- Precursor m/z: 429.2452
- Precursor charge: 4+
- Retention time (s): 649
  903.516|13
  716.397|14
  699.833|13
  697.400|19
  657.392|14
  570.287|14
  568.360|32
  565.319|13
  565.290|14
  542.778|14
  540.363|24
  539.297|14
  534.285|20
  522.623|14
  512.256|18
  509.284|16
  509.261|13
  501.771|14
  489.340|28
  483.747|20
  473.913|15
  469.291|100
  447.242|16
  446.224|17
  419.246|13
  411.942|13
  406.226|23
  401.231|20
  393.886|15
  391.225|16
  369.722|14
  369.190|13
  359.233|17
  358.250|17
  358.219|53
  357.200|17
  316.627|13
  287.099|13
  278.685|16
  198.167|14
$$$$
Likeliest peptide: RSPKVENDGELKTKL
Est. probability: 0.90
Other contenders: none found
Calculated monoisotopic mass: 1712.9421 Da
Share of listed intensity explained: 36%
Source protein: Solute carrier organic anion transporter family member 1A1 (Slco1a1, Q9QXZ6)
Location: 656-670
Species: Mus musculus
Labelled peaks:
287.10: int NDG
406.23: b7++
469.29: b4
489.34: y4
509.28: y9++
540.36: a5
565.29: y10-NH3++
568.36: b5
697.40: b6
903.52: y8

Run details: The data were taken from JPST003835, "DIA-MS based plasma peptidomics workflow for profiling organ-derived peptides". Material from Mus musculus was analysed. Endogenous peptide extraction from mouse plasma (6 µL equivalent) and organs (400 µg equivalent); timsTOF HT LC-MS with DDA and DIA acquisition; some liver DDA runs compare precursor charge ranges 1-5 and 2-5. The sample: material: liver; extract: endogenous peptide extract. Which protease was used? None; the peptides were measured undigested. Instrument of acquisition: timsTOF HT.